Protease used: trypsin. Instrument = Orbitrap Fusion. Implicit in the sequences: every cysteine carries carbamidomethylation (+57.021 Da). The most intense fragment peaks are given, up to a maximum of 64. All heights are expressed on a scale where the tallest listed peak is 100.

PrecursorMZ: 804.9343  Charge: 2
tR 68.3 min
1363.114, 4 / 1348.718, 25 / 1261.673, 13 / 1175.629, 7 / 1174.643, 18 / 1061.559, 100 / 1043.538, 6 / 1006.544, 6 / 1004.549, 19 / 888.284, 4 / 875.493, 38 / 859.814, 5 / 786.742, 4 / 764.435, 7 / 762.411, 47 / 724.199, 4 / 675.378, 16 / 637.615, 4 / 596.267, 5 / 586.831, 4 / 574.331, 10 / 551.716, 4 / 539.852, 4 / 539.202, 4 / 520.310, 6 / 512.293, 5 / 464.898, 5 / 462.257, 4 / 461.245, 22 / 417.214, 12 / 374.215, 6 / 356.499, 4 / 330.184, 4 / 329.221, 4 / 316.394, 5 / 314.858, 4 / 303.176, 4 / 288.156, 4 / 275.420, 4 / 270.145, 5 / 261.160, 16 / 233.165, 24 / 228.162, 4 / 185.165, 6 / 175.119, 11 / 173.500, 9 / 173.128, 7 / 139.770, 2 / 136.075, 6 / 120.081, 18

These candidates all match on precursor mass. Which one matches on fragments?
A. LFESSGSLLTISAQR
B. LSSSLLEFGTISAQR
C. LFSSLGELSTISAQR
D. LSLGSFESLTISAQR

Pick C, LFSSLGELSTISAQR.

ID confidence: almost certain
Matched peaks:
1061.559,y10
762.411,y7
875.493,y8
1348.718,y13
233.165,a2
461.245,y4
120.081,F immonium
1174.643,y11
675.378,y6
261.160,b2
1261.673,y12
417.214,b4-H2O
175.119,y1
574.331,y5
374.215,y3
1043.538,y10-H2O
270.145,int SSL-H2O
288.156,int SSL
303.176,y2
330.184,b3-H2O